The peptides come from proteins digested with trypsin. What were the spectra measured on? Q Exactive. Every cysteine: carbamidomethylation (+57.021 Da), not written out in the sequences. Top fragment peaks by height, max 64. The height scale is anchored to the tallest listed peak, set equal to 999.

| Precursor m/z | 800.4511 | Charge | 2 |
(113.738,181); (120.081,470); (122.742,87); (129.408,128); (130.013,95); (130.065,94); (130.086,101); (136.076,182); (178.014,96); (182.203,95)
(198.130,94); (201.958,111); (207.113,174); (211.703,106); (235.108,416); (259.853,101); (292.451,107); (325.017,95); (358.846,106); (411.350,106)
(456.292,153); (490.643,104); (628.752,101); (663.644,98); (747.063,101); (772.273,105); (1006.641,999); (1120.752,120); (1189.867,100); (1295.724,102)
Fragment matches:
* 120.081 = imm(F)
* 207.113 = a2
* 235.108 = b2
* 456.292 = y4
* 1006.641 = y9
Best match: SFMDLPIQVLPLAR - low
Neutral mass: 1598.888 Da